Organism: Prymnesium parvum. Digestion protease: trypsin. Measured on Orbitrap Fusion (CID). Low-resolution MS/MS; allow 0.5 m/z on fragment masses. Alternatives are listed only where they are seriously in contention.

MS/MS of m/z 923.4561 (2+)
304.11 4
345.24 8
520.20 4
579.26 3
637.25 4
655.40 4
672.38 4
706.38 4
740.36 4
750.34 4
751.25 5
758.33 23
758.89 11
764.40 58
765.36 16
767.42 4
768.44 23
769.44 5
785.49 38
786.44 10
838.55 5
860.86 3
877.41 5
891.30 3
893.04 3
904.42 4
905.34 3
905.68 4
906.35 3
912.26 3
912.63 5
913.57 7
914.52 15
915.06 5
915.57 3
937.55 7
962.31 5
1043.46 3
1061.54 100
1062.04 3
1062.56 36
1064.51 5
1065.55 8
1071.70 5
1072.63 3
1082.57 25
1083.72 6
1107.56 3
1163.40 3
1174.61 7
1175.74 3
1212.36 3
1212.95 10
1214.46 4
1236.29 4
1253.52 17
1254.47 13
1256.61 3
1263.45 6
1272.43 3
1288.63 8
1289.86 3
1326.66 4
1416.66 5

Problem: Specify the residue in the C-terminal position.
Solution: It is arginine (R).

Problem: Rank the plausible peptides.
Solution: VAMQQNLPSLPFTDER
Conf.: 99%
Could also be: -

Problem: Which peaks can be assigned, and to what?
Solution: 304.11 y2, 520.20 y4, 655.40 b6-NH3, 672.38 b6, 764.40 y6, 765.36 y6 iso1, 767.42 b7-H2O, 768.44 b7-NH3, 769.44 b7-NH3 iso1, 785.49 b7, 786.44 b7 iso1, 838.55 y14++, 877.41 y7, 914.52 precursor-H2O++, 1043.46 y9-H2O, 1061.54 y9, 1064.51 b10-H2O, 1065.55 b10-NH3, 1082.57 b10, 1083.72 b10 iso1, 1174.61 y10, 1175.74 y10 iso1, 1288.63 y11, 1326.66 b12, 1416.66 y12

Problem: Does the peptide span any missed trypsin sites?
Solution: No missed cleavages.